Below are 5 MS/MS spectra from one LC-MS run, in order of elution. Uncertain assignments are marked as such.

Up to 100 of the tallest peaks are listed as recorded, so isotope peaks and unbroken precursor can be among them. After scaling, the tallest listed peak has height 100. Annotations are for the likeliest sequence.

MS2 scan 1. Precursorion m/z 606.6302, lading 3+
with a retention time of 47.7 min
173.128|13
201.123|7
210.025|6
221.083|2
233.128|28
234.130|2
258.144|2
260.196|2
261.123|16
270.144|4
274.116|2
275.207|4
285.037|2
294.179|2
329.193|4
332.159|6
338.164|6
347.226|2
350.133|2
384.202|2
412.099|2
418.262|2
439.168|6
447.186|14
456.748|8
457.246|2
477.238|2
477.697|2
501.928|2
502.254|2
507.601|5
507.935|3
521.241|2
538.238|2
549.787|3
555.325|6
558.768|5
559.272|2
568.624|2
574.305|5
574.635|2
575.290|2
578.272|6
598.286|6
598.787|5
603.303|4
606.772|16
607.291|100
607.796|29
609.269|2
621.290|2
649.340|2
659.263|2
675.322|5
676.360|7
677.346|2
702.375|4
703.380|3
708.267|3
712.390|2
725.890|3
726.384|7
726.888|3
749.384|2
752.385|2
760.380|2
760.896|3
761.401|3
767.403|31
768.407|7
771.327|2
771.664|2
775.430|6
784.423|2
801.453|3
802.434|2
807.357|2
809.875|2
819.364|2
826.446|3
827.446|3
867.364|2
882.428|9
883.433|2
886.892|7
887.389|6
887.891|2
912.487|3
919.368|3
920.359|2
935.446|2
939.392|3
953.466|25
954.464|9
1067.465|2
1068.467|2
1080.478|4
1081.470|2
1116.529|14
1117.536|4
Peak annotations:
mz,ion
712.39,y6
826.45,y7 +N
677.35,y12²⁺
725.89,y13²⁺ +P
201.12,b2 +SL
447.19,b8²⁺
258.14,y2-H2O
760.38,y14-H3PO4²⁺
270.14,b3-H3PO4
173.13,a2
827.45,y7 iso1
Peptide: SLS(+79.97)PGKENVNSLHVEK, probability 0.45

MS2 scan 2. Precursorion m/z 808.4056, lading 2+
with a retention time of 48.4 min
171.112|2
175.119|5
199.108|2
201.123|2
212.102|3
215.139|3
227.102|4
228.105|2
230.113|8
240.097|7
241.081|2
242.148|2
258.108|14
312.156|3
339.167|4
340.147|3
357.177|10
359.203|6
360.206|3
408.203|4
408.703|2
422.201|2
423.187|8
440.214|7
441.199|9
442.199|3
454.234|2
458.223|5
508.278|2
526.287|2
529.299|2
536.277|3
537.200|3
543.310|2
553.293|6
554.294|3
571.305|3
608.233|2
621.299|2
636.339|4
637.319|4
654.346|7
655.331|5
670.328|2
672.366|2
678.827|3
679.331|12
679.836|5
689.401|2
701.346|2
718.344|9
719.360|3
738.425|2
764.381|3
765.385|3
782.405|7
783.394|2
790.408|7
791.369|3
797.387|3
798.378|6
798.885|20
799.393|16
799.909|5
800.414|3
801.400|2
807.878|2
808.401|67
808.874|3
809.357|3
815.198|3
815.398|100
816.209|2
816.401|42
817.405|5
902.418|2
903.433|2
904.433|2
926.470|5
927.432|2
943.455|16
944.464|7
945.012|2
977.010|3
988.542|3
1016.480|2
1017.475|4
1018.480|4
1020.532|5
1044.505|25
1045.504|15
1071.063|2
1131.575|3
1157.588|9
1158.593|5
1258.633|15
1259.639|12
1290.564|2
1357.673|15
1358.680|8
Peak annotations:
mz,ion
175.12,y1 +R
621.30,y6
718.34,y7 +P
815.40,y8 +P
408.20,y8²⁺
943.46,y9 +Q
1044.51,y10 +T
1157.59,y11 +L
1258.63,y12 +T
258.11,b2 +QE
357.18,b3 +V
458.22,b4 +T
571.31,b5 +L
797.39,y8-H2O
798.38,y8-NH3
240.10,b2-H2O
241.08,b2-NH3
339.17,b3-H2O
340.15,b3-NH3
440.21,b4-H2O
441.20,b4-NH3
553.29,b5-H2O
654.35,b6-H2O
655.33,b6-NH3
782.41,b7-H2O
783.39,b7-NH3
230.11,a2
543.31,a5
201.12,int VT
215.14,int TL
408.70,y8²⁺ iso1
442.20,b4-NH3 iso1
554.29,b5-H2O iso1
816.40,y8 iso1
817.41,y8 iso2
944.46,y9 iso1
1045.50,y10 iso1
1158.59,y11 iso1
1259.64,y12 iso1
Peptide: QEVTLTQPPGSSSQR with an M+1 precursor, probability 0.99
Monoisotopic mass: 1613.8009 Da

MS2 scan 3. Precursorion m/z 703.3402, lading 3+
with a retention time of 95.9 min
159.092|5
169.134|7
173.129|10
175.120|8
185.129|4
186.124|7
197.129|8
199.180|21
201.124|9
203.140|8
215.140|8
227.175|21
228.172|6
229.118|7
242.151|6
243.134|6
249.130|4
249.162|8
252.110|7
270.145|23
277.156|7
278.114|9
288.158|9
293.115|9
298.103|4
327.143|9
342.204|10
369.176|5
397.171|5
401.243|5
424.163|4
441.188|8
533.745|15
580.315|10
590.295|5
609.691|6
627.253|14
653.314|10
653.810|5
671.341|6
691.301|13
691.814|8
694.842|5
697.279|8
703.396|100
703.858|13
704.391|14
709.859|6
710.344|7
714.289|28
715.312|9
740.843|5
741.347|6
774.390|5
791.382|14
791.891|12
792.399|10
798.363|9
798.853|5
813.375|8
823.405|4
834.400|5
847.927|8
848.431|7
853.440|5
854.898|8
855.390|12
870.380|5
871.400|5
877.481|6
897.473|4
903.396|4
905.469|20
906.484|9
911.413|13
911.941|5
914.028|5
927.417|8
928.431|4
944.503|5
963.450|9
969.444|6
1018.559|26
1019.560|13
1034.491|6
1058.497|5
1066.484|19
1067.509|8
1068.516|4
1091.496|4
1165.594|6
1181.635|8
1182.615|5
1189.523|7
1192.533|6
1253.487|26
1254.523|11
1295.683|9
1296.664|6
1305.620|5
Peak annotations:
mz,ion
327.14,y3 +HNG
441.19,y4 +N
627.25,y5 +W
714.29,y6 +S
813.38,y7 +V
927.42,y8 +N
229.12,b2 +LD
580.32,b5 +TLH
905.47,b8 +PDL
1018.56,b9 +I
1181.64,b10 +Y
1295.68,b11 +N
424.16,y4-NH3
697.28,y6-NH3
774.39,b7-H2O
201.12,a2
877.48,a8
342.20,int DLI
159.09,imm. W
1019.56,b9 iso1
Peptide: LDTLHPDLIYNVSWNHNG, probability 0.99
Monoisotopic mass: 2107.0123 Da
Source protein: Coronin (Coro1b, G3I3Z5)
Residues: 171-188
Protein's organism: Cricetulus griseus

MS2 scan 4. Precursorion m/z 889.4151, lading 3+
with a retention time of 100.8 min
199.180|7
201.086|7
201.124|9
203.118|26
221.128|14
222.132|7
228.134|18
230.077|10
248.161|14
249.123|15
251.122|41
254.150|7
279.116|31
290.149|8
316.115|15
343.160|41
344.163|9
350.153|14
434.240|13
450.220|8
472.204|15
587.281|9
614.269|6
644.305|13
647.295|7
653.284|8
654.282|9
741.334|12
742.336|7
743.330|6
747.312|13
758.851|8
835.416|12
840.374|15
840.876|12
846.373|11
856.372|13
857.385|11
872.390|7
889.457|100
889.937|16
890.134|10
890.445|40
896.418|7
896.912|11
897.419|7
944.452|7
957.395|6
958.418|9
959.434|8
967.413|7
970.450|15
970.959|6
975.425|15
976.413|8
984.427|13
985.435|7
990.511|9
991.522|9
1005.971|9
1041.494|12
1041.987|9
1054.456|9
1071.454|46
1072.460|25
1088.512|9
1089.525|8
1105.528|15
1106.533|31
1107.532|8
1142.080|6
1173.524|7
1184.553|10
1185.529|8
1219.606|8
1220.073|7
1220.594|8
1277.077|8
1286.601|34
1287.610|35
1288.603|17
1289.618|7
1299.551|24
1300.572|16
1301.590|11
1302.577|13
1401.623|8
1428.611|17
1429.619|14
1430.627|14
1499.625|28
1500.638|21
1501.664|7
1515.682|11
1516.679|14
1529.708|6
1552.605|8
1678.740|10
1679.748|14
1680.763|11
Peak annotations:
mz,ion
450.22,y4
587.28,y5 +H
747.31,y6 +C(+57.02)
846.37,y7 +V
975.43,y8 +E
1088.51,y9 +L
1286.60,y11 +PT
1401.62,y12 +D
1516.68,y13 +N(+0.98)
758.85,y13²⁺
1679.75,y14 +Y
840.37,y14²⁺
896.91,y15²⁺ +I
970.45,y16²⁺ +F
1005.97,y17²⁺ +A
1041.49,y18²⁺ +A
1220.07,y21²⁺ +DLE
1277.08,y22²⁺ +N
228.13,b2 +IN
343.16,b3 +D
957.40,y8-H2O
1499.63,y13-NH3
290.15,int AAF
472.20,int NDLE
344.16,b3 iso1
840.88,y14²⁺ iso1
897.42,y15²⁺ iso1
970.96,y16²⁺ iso1
1041.99,y18²⁺ iso1
1089.53,y9 iso1
1287.61,y11 iso1
1288.60,y11 iso2
1289.62,y11 iso3
1500.64,y13-NH3 iso1
1680.76,y14 iso1
Peptide: INDLEAAFIYN(+0.98)DPTLEVC(+57.02)HSESK, probability 0.90
Monoisotopic mass: 2665.2218 Da
Source protein: Transcription initiation factor TFIID subunit 2 (LOC113830752, A0A9J7JYI6)
Residues: 77-99
Protein's organism: Cricetulus griseus

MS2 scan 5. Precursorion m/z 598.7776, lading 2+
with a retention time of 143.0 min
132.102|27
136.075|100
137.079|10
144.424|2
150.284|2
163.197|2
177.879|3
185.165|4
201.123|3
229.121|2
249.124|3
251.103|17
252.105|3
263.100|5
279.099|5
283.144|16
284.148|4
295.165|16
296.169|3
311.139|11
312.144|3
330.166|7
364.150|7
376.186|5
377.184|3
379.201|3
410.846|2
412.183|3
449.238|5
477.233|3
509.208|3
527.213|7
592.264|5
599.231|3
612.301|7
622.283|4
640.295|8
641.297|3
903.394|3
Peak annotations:
mz,ion
132.10,y1 +L
295.17,y2 +Y
311.14,b2 +YF
412.18,b3 +T
527.21,b4 +D
640.30,b5 +L
622.28,b5-H2O
283.14,a2
612.30,a5
249.12,int FT
251.10,int DY-CO
263.10,int FD
279.10,int DY
330.17,int TDL
364.15,int FTD
376.19,int DLF
477.23,int FTDL
136.08,imm. Y
137.08,imm. Y iso1
252.11,int DY-CO iso1
284.15,a2 iso1
296.17,y2 iso1
312.14,b2 iso1
641.30,b5 iso1
Peptide: YFTDLFDYL, probability 0.99
Monoisotopic mass: 1195.5437 Da

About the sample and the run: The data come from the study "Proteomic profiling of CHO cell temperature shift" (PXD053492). The origin of the sample is Cricetulus griseus. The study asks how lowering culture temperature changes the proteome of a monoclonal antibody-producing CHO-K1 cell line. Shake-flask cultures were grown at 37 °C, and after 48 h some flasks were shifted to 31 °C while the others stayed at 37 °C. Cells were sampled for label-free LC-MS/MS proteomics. Recorded for this sample: strain: CHO-K1 (monoclonal antibody producing); material: cells; medium: SFM-II; treatment: 37 °C (no shift). Peptides were generated by digestion with trypsin. The instrument was Orbitrap Eclipse, and the fragmentation method was HCD.